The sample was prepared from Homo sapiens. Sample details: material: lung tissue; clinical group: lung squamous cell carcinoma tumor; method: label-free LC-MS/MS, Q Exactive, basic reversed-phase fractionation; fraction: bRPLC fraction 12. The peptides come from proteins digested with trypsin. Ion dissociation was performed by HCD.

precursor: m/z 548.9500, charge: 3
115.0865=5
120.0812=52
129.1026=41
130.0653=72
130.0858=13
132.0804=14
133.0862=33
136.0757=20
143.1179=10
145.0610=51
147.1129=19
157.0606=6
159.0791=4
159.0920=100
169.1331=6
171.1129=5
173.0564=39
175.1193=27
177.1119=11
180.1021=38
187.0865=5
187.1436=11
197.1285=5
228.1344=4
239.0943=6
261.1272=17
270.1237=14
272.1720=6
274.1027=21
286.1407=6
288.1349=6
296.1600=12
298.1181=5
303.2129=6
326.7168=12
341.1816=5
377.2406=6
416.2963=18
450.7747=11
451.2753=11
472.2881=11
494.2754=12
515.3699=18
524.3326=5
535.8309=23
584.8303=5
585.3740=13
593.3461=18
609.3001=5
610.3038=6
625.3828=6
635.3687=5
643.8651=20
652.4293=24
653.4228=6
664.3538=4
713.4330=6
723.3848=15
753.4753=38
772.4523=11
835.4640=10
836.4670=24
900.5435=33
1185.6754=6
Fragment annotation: immonium F = 120.0812; y1-H2O = 129.1026; y1-NH3 = 130.0858; int. GL-CO = 143.1179; a1 = 145.0610; y1 = 147.1129; immonium W = 159.0920; int. GL = 171.1129; b1 = 173.0564; int. WT-H2O = 270.1237; int. TDG = 274.1027; int. DGL = 286.1407; int. WT = 288.1349; y2 = 303.2129; y5^2 = 326.7168; y6^2 = 377.2406; y3 = 416.2963; y7^2 = 450.7747; y7^2 M+1 = 451.2753; y4 = 515.3699; y9^2 = 535.8309; y10-NH3^2 = 584.8303; y10^2 = 593.3461; y11^2 = 643.8651; y5 = 652.4293; y6 = 753.4753; y7 = 900.5435; y10 = 1185.6754
Best hit: [Carbamyl]-EWTDGLFTHVLRK
Estimated confidence: fairly high, 90%
Runners-up: none
Mods: carbamylation on the N-terminus | Molecular formula: C75H113N21O21 | Calculated mass: 1643.8420 Da | Share of listed intensity explained: 58% | Cleavages seen: 11 of 12 | Protein: Cytoplasmic dynein 1 heavy chain 1 (DYNC1H1, Q14204) | Position in protein: 2274-2286 | Taxon: Homo sapiens | Order not shown by the fragments: G5-L6